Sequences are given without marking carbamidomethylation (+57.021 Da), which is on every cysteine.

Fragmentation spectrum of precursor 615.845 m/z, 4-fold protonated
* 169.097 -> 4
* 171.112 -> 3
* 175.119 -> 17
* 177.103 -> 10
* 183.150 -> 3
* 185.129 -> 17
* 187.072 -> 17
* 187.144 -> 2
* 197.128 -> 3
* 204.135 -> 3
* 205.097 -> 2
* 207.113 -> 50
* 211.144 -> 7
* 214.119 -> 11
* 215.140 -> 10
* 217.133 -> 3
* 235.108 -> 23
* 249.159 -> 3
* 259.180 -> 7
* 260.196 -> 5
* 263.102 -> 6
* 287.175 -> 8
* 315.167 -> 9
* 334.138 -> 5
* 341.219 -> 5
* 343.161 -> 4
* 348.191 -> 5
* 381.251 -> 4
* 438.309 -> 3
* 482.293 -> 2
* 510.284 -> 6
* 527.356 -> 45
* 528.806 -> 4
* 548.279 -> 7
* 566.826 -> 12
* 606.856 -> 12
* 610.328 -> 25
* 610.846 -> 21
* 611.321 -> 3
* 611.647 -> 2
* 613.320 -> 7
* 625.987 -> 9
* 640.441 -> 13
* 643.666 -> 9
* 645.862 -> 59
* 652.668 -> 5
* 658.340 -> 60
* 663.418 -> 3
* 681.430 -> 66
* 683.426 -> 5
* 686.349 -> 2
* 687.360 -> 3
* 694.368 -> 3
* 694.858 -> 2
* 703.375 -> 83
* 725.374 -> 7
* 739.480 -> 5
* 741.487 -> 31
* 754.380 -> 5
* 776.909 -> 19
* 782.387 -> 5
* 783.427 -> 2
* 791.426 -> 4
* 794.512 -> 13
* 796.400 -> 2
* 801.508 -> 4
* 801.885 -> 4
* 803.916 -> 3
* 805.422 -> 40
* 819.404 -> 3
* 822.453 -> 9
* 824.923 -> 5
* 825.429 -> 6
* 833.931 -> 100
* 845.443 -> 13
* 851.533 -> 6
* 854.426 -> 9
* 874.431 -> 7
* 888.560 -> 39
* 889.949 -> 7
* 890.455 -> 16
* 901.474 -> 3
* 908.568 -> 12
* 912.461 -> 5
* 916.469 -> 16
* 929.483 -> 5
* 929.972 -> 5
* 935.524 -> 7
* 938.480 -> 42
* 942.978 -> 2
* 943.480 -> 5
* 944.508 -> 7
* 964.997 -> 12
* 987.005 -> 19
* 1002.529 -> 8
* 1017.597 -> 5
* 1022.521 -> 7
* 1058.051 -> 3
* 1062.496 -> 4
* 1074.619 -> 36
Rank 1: KPLVTAALGGFDASLTTLRPFER, probability 0.99
Modifications: none | Elemental formula: C112H182N30O32 | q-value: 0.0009 | Order taken from the database: K1-V4, T5-A7, A13-S14, L18-R19, P20-E22
Fragment assignments:
- 833.931: y15(2+)
- 703.375: y12(2+)
- 681.430: b7
- 645.862: y11(2+)
- 805.422: y14(2+)
- 776.909: y13(2+)
- 175.119: y1
- 794.512: b8
- 566.826: y9(2+)
- 822.453: b17(2+)
- 1002.529: y8-NH3
- 548.279: y4
- 211.144: b4-NH3(2+)
- 851.533: b9
- 825.429: y15-H2O(2+) iso1
- 510.284: y8(2+)
- 334.138: FDA internal
- 824.923: y15-H2O(2+)
- 341.219: b7(2+)
- 438.309: b4
- 663.418: b7-H2O
- 694.368: y12-H2O(2+)
- 687.360: y5-NH3
- 694.858: y12-NH3(2+)
Likely also present: GVGEFTLPGLLK (2+), giving b3 214.119, y2 260.196, b4 343.161, y5 527.356, y6 640.441, y7 741.487, y8 888.560, y9 1017.597, y10 1074.619

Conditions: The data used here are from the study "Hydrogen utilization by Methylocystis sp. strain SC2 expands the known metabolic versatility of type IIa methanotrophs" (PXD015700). In terms of species, the sample is from Methylocystis hydrogenophila. Conditions of this sample: strain: SC2; material: cells. Protease for the digest: trypsin. Source instrument: Q Exactive.